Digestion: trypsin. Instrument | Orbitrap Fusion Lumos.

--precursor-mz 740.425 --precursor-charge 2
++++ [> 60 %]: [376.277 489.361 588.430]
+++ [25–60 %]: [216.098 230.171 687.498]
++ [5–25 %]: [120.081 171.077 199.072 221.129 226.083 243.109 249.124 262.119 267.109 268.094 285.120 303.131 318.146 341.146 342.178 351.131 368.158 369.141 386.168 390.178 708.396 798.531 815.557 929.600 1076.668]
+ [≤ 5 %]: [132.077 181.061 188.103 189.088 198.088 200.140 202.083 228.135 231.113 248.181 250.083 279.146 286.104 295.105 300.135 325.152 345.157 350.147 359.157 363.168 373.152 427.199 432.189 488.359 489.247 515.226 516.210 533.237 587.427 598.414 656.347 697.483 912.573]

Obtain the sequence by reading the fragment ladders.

Neutral precursor mass: 1478.835 Da, from m/z 740.425 at charge 2+.

From a start of water plus a proton (19.018), the y ions read from the C-terminal end:
y1 376.277: +357.259 = K(+229.16)
y2 489.361: +113.084 = L/I
y3 588.430: +99.069 = V
y4 687.498: +99.068 = V
y5 815.557: +128.059 = Q
y6 929.600: +114.043 = N
y7 1076.668: +147.068 = F
Last y ion to whole peptide (MH+): 403.17 = a stretch of undetermined residues

Here is the b series, read from the N-terminus and starting from a proton (1.007):
b2 216.098: +215.091 = possibly N + T, or Q + S
b3 303.131: +87.033 = S

Between the cleavages of b 303.131 and y 1076.668, by the precursor mass: 101.05 = T

The steps fix [215.091 Da]STFNQVVLK(tmt), where a mass stands for residues that they leave open. I and L are not distinguished.

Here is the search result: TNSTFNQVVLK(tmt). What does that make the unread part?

TN accounts for the 215.091 gap (calc. 215.091).
Total: 1478.830 Da calculated, 1478.835 Da from the precursor.

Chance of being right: 99%
Peak annotations: 120.08 Imm-F, 171.08 internal ST-H2O, 188.10 a2, 189.09 internal ST, 198.09 b2-H2O, 199.07 b2-NH3, 200.14 internal QV-CO, 202.08 internal NS, 216.10 b2, 221.13 internal TF-CO, 228.14 internal QV, 230.17 tag ion, 231.11 internal TF-H2O, 243.11 internal NQ, 249.12 internal TF, 262.12 internal FN, 285.12 b3-H2O, 286.10 b3-NH3, 303.13 b3, 342.18 internal NQV, 345.16 internal TFN-H2O, 363.17 internal TFN, 376.28 y1, 386.17 b4-H2O, 390.18 internal FNQ, 489.25 internal FNQV, 489.36 y2, 533.24 b5-H2O, 588.43 y3, 687.50 y4, 798.53 y5-NH3, 815.56 y5, 912.57 y6-NH3, 929.60 y6, 1076.67 y7